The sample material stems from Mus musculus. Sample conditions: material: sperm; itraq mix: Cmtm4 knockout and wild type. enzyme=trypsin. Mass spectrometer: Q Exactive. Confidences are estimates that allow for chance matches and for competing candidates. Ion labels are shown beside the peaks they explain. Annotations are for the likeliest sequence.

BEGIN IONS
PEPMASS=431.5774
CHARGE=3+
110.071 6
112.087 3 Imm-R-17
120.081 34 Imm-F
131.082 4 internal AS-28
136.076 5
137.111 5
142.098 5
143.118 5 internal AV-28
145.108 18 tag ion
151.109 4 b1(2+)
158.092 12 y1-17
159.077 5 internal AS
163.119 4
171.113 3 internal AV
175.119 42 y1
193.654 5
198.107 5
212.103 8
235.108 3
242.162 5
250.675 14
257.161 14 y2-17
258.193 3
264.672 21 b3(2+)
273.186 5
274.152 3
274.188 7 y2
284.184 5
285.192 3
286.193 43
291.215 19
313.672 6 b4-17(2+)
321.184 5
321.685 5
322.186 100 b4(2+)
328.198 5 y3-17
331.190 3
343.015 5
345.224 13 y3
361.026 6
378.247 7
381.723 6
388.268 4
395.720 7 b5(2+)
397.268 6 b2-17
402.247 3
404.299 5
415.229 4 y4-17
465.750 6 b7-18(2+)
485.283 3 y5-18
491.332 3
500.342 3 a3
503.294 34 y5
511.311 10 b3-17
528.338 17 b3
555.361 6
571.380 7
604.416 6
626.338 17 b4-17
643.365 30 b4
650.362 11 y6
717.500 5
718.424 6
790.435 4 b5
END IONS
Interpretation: [+144.1021]-RLNDFASAVR
Confidence in the match: 99%
Mods: an iTRAQ 4-plex tag on the N-terminus
Molecular formula: C53[13C]3H93N18[15N]O16
Precursor mass error: -1.2 ppm
Matched intensity: 66%
From protein: Cytochrome c oxidase subunit 5A, mitochondrial (Cox5a, P12787)
Species: Mus musculus